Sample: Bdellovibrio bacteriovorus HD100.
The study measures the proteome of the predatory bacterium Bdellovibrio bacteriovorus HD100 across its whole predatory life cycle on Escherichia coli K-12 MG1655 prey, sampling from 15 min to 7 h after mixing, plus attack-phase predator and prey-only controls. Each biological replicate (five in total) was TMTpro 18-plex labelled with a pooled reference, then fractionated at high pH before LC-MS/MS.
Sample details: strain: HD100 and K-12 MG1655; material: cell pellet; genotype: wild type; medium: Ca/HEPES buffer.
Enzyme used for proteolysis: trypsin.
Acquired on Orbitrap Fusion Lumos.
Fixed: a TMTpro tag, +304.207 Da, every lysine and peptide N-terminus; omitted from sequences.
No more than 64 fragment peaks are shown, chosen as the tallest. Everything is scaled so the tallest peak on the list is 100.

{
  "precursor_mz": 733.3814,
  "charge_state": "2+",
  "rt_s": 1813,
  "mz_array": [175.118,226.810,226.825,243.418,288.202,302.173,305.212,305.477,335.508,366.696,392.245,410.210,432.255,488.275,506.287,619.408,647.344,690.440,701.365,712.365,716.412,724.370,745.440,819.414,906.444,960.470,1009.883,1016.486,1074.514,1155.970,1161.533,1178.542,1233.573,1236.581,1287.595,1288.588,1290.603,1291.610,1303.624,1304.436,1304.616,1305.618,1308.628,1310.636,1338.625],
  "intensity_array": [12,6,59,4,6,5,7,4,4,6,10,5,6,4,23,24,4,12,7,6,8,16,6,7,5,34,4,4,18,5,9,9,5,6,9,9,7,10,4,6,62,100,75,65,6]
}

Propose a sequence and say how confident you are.
SNPESSQGSLR, 99%

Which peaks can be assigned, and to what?
175.12: y1, 288.20: y2, 305.21: cleaved tag, 392.25: b1, 432.26: y4, 488.28: b2-H2O, 506.29: b2, 647.34: y6, 724.37: parent-H2O^2+, 819.41: b5, 906.44: b6, 960.47: y9, 1016.49: b7-H2O, 1074.51: y10, 1161.53: b9-NH3

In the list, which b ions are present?
b1, b2, b5 and b6.